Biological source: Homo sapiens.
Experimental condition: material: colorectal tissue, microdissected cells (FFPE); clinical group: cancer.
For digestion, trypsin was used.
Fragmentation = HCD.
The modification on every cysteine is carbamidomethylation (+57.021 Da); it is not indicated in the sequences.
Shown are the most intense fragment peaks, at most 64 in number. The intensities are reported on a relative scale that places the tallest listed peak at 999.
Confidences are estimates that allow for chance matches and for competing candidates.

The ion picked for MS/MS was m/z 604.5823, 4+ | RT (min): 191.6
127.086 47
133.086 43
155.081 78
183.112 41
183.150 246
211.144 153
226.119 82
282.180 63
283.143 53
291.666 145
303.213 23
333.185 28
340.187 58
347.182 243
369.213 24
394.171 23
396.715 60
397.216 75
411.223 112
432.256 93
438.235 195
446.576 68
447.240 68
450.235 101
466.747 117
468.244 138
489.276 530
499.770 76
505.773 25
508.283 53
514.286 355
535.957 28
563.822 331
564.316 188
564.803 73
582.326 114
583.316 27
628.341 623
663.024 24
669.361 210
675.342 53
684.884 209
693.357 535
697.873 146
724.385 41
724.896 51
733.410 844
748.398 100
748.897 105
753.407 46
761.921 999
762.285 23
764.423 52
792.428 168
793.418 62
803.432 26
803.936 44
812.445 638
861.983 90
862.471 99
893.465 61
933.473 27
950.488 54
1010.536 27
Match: PLAEGPQVTGPIEVPAARAEERK
Confidence: 99%
Modified residues: none
Molecular formula: C105H175N31O34
Precursor error: +3.4 ppm
Matched intensity: 74%
Cleavages seen: 14 of 22
Organism: Homo sapiens
Ions assigned: 303.213: y2; 432.256: y3; 514.286: y9(2+); 563.822: y10(2+); 628.341: y11(2+); 684.884: y12(2+); 733.410: y13(2+); 489.276: y13(3+); 761.921: y14(2+); 508.283: y14(3+); 812.445: y15(2+); 861.983: y16(2+); 211.144: b2; 282.180: b3; 411.223: b4; 468.244: b5; 693.357: b7; 792.428: b8; 893.465: b9; 950.488: b10; 1010.536: y9-17; 505.773: y9-17(2+); 724.896: y13-17(2+); 753.407: y14-17(2+); 803.432: y15-18(2+); 803.936: y15-17(2+); 450.235: b5-18; 675.342: b7-18; 933.473: b10-17; 183.150: a2; 127.086: internal GP-28; 155.081: internal GP; 226.119: internal PQ; 283.143: internal GPQ; 340.187: internal PIE; 369.213: internal TGPI